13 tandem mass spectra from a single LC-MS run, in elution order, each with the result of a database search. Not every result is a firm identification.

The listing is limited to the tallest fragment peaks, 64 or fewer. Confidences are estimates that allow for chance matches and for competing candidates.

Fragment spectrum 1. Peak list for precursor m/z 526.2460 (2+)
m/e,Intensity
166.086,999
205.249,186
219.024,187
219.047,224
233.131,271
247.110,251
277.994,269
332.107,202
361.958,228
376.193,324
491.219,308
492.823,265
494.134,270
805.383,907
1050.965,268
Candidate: VM[+15.9949]SNLDSNR [90%]
PTMs: oxidation on M2 | From protein: Protein S100-A4 (S100a4, P07091) | Taxon: Mus musculus
Fragment matches:
* 376.193 = y3
* 491.219 = y4
* 805.383 = y7
* 247.110 = b2

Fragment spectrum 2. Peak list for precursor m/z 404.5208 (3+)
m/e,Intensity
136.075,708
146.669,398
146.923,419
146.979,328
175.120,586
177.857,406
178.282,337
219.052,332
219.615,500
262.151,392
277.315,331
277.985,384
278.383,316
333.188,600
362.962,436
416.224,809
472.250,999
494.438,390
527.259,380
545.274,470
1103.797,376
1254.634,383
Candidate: RVSEM[+15.9949]EMASR [65%] / RVSEMEM[+15.9949]ASR [25%]
The peaks do not settle the modification site.
From protein: Fibulin-2 (Fbln2, P37889) | Taxon: Mus musculus
Fragment matches for the first candidate:
* 175.120 = y1
* 262.151 = y2
* 333.188 = y3
* 472.250 = b4

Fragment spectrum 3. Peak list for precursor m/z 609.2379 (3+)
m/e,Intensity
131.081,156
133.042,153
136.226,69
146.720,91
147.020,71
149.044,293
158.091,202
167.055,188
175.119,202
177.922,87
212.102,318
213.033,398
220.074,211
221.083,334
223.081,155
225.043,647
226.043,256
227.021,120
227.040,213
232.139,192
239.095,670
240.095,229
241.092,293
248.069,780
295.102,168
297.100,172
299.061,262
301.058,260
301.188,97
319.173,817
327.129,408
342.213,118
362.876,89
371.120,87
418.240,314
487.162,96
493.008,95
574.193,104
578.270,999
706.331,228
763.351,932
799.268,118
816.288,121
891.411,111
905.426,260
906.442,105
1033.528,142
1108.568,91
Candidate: SC[+57.0215]PNDC[+57.0215]SNQGQC[+57.0215]VSGR [99%]
PTMs: carbamidomethylation on C2, carbamidomethylation on C6 and carbamidomethylation on C12 | From protein: Tenascin (Tnc, Q80YX1) | Taxon: Mus musculus
Fragment matches:
* 175.119 = y1
* 232.139 = y2
* 319.173 = y3
* 418.240 = y4
* 578.270 = y5
* 706.331 = y6
* 763.351 = y7
* 891.411 = y8
* 248.069 = b2
* 574.193 = b5
* 158.091 = y1-17
* 220.074 = a2
* 212.102 = internal-PN
* 327.129 = internal-PND
* 487.162 = internal-C[+57.0215]PND
* 133.042 = C(cam) immonium

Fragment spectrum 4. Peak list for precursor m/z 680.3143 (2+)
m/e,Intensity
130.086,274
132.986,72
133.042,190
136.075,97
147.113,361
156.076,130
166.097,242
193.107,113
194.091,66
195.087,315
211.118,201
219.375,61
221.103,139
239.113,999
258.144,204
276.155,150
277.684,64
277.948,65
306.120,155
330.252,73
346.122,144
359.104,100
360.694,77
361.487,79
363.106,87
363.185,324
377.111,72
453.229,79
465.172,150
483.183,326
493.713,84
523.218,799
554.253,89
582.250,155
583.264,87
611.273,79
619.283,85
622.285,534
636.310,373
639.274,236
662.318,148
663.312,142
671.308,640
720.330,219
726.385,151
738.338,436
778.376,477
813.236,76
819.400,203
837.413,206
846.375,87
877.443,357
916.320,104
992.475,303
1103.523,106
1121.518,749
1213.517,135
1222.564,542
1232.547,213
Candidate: HTEDVGVVC[+57.0215]SEK [99%]
PTMs: carbamidomethylation on C9 | From protein: Lysyl oxidase homolog 2 (Loxl2, P58022) | Taxon: Mus musculus
Fragment matches:
* 147.113 = y1
* 276.155 = y2
* 363.185 = y3
* 523.218 = y4
* 622.285 = y5
* 778.376 = y7
* 877.443 = y8
* 992.475 = y9
* 1121.518 = y10
* 1222.564 = y11
* 239.113 = b2
* 483.183 = b4
* 582.250 = b5
* 639.274 = b6
* 738.338 = b7
* 837.413 = b8
* 1213.517 = b11
* 130.086 = y1-17
* 258.144 = y2-18
* 221.103 = b2-18
* 465.172 = b4-18
* 720.330 = b7-18
* 819.400 = b8-18
* 211.118 = a2
* 554.253 = a5
* 671.308 = precursor-18^2+
* 346.122 = internal-TED
* 359.104 = internal-C[+57.0215]SE-18
* 377.111 = internal-C[+57.0215]SE
* 133.042 = C(cam) immonium

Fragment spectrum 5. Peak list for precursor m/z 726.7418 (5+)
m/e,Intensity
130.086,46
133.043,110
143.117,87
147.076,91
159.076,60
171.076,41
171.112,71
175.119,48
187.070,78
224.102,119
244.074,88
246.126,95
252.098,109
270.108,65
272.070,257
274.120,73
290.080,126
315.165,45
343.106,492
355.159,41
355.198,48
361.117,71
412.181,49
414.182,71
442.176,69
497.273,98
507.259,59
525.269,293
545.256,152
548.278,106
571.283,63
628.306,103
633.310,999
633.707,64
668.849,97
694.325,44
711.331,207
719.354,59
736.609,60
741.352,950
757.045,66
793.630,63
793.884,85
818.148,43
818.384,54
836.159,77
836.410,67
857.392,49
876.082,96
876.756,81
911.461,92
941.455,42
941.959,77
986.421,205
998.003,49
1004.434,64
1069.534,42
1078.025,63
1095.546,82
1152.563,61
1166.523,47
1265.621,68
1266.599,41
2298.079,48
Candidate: EC[+57.0215]AVTEKGEPTC[+57.0215]LC[+57.0215]IEQC[+57.0215]KPHKRPVC[+57.0215]GSNGK [90%]
PTMs: carbamidomethylation on C2, carbamidomethylation on C12, carbamidomethylation on C14, carbamidomethylation on C18 and carbamidomethylation on C26 | From protein: Follistatin-related protein 1 (Fstl1, Q62356) | Taxon: Mus musculus
Fragment matches:
* 668.849 = y12^2+
* 941.455 = y16^2+
* 998.003 = y17^2+
* 1078.025 = y18^2+
* 876.082 = y22^3+
* 290.080 = b2
* 361.117 = b3
* 1004.434 = b9
* 130.086 = y1-17
* 272.070 = b2-18
* 343.106 = b3-18
* 442.176 = b4-18
* 857.392 = b8-18
* 986.421 = b9-18
* 315.165 = internal-EKG
* 414.182 = internal-PVC[+57.0215]G
* 133.043 = C(cam) immonium
* 941.959 = y16^2+ iso1

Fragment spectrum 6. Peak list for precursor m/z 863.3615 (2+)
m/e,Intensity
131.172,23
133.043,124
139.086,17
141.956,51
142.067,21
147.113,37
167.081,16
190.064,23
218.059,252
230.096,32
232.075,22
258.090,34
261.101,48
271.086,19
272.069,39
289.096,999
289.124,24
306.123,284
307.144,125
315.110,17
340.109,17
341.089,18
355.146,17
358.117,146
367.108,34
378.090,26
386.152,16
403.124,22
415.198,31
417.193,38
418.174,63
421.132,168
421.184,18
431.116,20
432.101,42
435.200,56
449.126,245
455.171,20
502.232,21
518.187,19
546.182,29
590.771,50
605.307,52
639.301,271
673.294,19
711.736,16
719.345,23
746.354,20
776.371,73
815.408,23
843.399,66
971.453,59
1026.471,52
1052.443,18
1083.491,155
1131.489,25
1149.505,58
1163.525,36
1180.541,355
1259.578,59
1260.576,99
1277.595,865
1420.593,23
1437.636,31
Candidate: C[+57.0215]GAC[+57.0215]PPGYSGNGIQC[+57.0215]K [99%]
PTMs: carbamidomethylation on C1, carbamidomethylation on C4 and carbamidomethylation on C15 | From protein: Thrombospondin-1 (Thbs1, P35441) | Taxon: Mus musculus
Fragment matches:
* 147.113 = y1
* 307.144 = y2
* 435.200 = y3
* 605.307 = y5
* 719.345 = y6
* 776.371 = y7
* 1026.471 = y9
* 1083.491 = y10
* 1180.541 = y11
* 590.771 = y11^2+
* 1277.595 = y12
* 639.301 = y12^2+
* 1437.636 = y13
* 218.059 = b2
* 289.096 = b3
* 449.126 = b4
* 546.182 = b5
* 417.193 = y3-18
* 418.174 = y3-17
* 1163.525 = y11-17
* 1259.578 = y12-18
* 1260.576 = y12-17
* 1420.593 = y13-17
* 271.086 = b3-18
* 431.116 = b4-18
* 133.043 = a1
* 190.064 = a2
* 261.101 = a3
* 421.132 = a4
* 518.187 = a5
* 230.096 = internal-C[+57.0215]P-28
* 232.075 = internal-AC[+57.0215]
* 258.090 = internal-C[+57.0215]P
* 355.146 = internal-C[+57.0215]PP
* 415.198 = internal-PPGY
* 502.232 = internal-PPGYS

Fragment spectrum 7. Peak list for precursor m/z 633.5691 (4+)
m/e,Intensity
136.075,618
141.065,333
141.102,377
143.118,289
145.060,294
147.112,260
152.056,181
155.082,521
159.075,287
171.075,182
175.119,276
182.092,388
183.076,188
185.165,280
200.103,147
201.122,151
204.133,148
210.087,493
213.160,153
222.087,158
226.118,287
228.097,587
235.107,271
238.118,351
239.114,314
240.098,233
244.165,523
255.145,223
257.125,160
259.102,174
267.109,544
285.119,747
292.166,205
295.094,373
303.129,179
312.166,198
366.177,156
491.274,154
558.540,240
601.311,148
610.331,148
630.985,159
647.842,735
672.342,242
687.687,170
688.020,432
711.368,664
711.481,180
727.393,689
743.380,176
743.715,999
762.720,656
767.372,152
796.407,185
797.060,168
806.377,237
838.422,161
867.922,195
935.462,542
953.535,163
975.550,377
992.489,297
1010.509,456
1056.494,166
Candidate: GSTGPAGIRGPNGDAGRPGEPGLMGPR [90%]
PTMs: none | From protein: Collagen alpha-2(I) chain (Col1a2, Q01149) | Taxon: Mus musculus
Fragment matches:
* 175.119 = y1
* 727.393 = y7
* 1010.509 = y10
* 647.842 = y13^2+
* 867.922 = y18^2+
* 630.985 = y19^3+
* 687.687 = y21^3+
* 711.368 = y22^3+
* 743.715 = y23^3+
* 762.720 = y24^3+
* 796.407 = y25^3+
* 145.060 = b2
* 303.129 = b4
* 838.422 = b19^2+
* 255.145 = y2-17
* 312.166 = y3-17
* 992.489 = y10-18
* 228.097 = b3-18
* 285.119 = b4-18
* 226.118 = internal-GPA

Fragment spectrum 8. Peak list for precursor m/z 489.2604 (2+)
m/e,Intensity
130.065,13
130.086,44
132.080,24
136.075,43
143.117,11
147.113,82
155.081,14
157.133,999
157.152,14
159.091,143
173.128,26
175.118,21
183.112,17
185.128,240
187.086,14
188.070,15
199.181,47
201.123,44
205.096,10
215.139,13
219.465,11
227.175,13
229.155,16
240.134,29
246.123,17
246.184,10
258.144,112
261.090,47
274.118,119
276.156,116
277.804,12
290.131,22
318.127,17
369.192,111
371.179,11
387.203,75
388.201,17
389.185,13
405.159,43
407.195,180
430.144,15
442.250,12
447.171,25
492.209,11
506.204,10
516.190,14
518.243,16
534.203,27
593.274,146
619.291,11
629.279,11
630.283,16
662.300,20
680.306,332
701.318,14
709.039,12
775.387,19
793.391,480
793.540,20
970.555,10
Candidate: AIISWMEK [99%]
PTMs: none | From protein: Adipocyte enhancer-binding protein 1 (Aebp1, Q640N1) | Taxon: Mus musculus
Fragment matches:
* 147.113 = y1
* 276.156 = y2
* 407.195 = y3
* 593.274 = y4
* 680.306 = y5
* 793.391 = y6
* 185.128 = b2
* 130.086 = y1-17
* 258.144 = y2-18
* 389.185 = y3-18
* 662.300 = y5-18
* 775.387 = y6-18
* 157.133 = a2
* 173.128 = internal-IS-28
* 183.112 = internal-IS-18
* 199.181 = internal-II-28
* 201.123 = internal-IS
* 227.175 = internal-II
* 246.123 = internal-SW-28
* 261.090 = internal-ME
* 274.118 = internal-SW
* 290.131 = internal-WM-28
* 318.127 = internal-WM
* 369.192 = internal-ISW-18
* 387.203 = internal-ISW
* 405.159 = internal-SWM
* 447.171 = internal-WME
* 518.243 = internal-ISWM
* 534.203 = internal-SWME
* 159.091 = W immonium

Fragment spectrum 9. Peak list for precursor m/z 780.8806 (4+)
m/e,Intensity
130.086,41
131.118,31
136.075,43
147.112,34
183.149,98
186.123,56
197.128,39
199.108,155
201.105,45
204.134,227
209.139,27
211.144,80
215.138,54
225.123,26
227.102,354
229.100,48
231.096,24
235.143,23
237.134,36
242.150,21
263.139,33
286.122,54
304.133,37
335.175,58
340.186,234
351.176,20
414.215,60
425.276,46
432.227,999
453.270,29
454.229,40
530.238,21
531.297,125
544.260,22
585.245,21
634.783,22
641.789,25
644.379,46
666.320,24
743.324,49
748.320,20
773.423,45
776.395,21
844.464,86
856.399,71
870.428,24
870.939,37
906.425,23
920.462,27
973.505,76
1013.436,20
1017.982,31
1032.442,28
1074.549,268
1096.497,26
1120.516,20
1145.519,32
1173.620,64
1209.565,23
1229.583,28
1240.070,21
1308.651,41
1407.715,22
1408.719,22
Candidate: IPEINSSDMSAHVTSPSGHVTEAEIVPMGK [99%]
PTMs: none | From protein: Filamin-B (Flnb, Q80X90) | Taxon: Mus musculus
Fragment matches:
* 147.112 = y1
* 204.134 = y2
* 335.175 = y3
* 432.227 = y4
* 531.297 = y5
* 644.379 = y6
* 773.423 = y7
* 844.464 = y8
* 973.505 = y9
* 1074.549 = y10
* 1173.620 = y11
* 776.395 = y15^2+
* 870.428 = y17^2+
* 211.144 = b2
* 340.186 = b3
* 453.270 = b4
* 856.399 = b8
* 1145.519 = b11
* 641.789 = b12^2+
* 130.086 = y1-17
* 186.123 = y2-18
* 414.215 = y4-18
* 183.149 = a2
* 425.276 = a4
* 197.128 = internal-VP
* 199.108 = internal-PE-28
* 201.105 = internal-PM-28
* 209.139 = internal-HV-28
* 227.102 = internal-PE
* 229.100 = internal-PM
* 231.096 = internal-TE
* 237.134 = internal-HV
* 286.122 = internal-PMG
* 454.229 = internal-PEIN

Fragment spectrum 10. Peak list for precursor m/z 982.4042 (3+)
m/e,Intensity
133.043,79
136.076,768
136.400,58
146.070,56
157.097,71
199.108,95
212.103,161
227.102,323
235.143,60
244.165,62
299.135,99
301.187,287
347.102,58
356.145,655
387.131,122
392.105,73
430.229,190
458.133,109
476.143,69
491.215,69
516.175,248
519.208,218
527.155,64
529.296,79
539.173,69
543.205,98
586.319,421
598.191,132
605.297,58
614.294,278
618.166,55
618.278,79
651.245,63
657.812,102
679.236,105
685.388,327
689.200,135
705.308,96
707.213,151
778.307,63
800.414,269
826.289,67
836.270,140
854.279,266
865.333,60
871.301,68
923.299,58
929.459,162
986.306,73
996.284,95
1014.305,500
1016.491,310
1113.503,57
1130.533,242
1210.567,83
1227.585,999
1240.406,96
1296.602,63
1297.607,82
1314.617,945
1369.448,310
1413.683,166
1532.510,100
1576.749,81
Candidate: EGEC[+57.0215]C[+57.0215]AFC[+57.0215]PEEYVSPNSEDVGVEGPK [99%]
PTMs: carbamidomethylation on C4, carbamidomethylation on C5 and carbamidomethylation on C8 | From protein: Collagen alpha-1(I) chain (Col1a1, P11087) | Taxon: Mus musculus
Fragment matches:
* 244.165 = y2
* 301.187 = y3
* 430.229 = y4
* 529.296 = y5
* 586.319 = y6
* 685.388 = y7
* 800.414 = y8
* 929.459 = y9
* 1016.491 = y10
* 1130.533 = y11
* 1227.585 = y12
* 614.294 = y12^2+
* 1314.617 = y13
* 657.812 = y13^2+
* 1413.683 = y14
* 1576.749 = y15
* 476.143 = b4
* 707.213 = b6
* 854.279 = b7
* 1014.305 = b8
* 1240.406 = b10
* 1369.448 = b11
* 1532.510 = b12
* 1113.503 = y11-17
* 1210.567 = y12-17
* 1296.602 = y13-18
* 458.133 = b4-18
* 618.166 = b5-18
* 689.200 = b6-18
* 836.270 = b7-18
* 826.289 = a7
* 157.097 = internal-VG
* 199.108 = internal-PE-28
* 212.103 = internal-PN
* 227.102 = internal-PE
* 299.135 = internal-SPN
* 347.102 = internal-GEC[+57.0215]
* 356.145 = internal-PEE
* 387.131 = internal-C[+57.0215]PE
* 392.105 = internal-C[+57.0215]C[+57.0215]A
* 516.175 = internal-C[+57.0215]PEE
* 519.208 = internal-PEEY
* 539.173 = internal-C[+57.0215]C[+57.0215]AF
* 543.205 = internal-PNSED
* 618.278 = internal-PEEYV
* 705.308 = internal-PEEYVS
* 133.043 = C(cam) immonium
* 136.076 = Y immonium
* 1297.607 = y13-18 iso1

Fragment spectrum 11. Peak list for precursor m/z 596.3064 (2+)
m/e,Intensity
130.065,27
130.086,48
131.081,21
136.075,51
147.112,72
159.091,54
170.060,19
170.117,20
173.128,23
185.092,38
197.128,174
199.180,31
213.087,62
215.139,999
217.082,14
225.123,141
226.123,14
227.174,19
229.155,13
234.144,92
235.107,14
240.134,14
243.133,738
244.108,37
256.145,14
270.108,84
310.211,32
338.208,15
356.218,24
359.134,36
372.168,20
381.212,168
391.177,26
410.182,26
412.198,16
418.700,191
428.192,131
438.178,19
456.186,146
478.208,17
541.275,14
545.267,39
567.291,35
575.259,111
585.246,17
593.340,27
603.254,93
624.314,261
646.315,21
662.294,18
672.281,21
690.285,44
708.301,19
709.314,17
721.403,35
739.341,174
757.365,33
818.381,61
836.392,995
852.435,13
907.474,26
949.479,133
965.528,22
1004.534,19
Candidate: ELLM[+15.9949]DKEAAR [60%]
Fragment matches:
* 836.392 = y7
* 418.700 = y7^2+
* 949.479 = y8
* 243.133 = b2
* 356.218 = b3
* 818.381 = y7-18
* 410.182 = y7-17^2+
* 225.123 = b2-18
* 338.208 = b3-18
* 215.139 = a2
* 199.180 = internal-LL-28
* 227.174 = internal-LL

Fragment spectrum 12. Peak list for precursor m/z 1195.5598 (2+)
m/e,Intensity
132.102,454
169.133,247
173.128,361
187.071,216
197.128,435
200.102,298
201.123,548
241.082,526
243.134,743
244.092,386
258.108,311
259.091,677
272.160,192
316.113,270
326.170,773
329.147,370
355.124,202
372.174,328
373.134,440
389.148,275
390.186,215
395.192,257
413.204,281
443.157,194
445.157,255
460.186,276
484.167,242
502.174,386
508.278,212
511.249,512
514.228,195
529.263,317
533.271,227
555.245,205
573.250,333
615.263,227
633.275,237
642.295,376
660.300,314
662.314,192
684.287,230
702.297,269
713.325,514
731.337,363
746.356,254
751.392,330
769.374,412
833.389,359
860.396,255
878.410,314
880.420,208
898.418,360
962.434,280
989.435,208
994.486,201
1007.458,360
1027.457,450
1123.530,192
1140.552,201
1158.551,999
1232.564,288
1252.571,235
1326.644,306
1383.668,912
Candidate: SLAQEMAFEGPAPVESLGGEEEI [99%]
PTMs: none | From protein: Dickkopf-related protein 3 (Dkk3, Q9QUN9) | Taxon: Mus musculus
Fragment matches:
* 132.102 = y1
* 390.186 = y3
* 633.275 = y6
* 746.356 = y7
* 833.389 = y8
* 962.434 = y9
* 1158.551 = y11
* 1326.644 = y13
* 1383.668 = y14
* 201.123 = b2
* 272.160 = b3
* 529.263 = b5
* 660.300 = b6
* 731.337 = b7
* 878.410 = b8
* 1007.458 = b9
* 1232.564 = b12
* 243.134 = y2-18
* 372.174 = y3-18
* 615.263 = y6-18
* 1140.552 = y11-18
* 511.249 = b5-18
* 642.295 = b6-18
* 713.325 = b7-18
* 860.396 = b8-18
* 989.435 = b9-18
* 173.128 = a2
* 169.133 = internal-PV-28
* 187.071 = internal-EG
* 197.128 = internal-PV
* 200.102 = internal-AQ
* 241.082 = internal-EE-18
* 244.092 = internal-GGE
* 258.108 = internal-QE
* 259.091 = internal-EE
* 316.113 = internal-GEE
* 326.170 = internal-PVE
* 329.147 = internal-AQE
* 373.134 = internal-GGEE
* 389.148 = internal-QEM
* 413.204 = internal-PVES
* 445.157 = internal-GEEE
* 460.186 = internal-AQEM

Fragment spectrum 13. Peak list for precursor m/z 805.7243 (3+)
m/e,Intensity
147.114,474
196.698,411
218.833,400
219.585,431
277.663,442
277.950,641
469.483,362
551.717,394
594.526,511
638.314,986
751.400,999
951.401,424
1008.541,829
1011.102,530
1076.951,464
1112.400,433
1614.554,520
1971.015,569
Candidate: LTEDDETFLSANASAVLSQFEK [60%]
Fragment matches:
* 147.114 = y1
* 638.314 = y5
* 751.400 = y6
* 1008.541 = y9
* 951.401 = b8

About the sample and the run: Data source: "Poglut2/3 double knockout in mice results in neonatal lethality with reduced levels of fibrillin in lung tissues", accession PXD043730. Sample origin: Mus musculus. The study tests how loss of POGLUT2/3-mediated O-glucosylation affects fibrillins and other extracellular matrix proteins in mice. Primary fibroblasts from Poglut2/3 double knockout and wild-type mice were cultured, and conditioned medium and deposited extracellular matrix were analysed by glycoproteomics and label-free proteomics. Peptides were generated by digestion with trypsin. The spectra come from Q Exactive, and fragmentation was by HCD.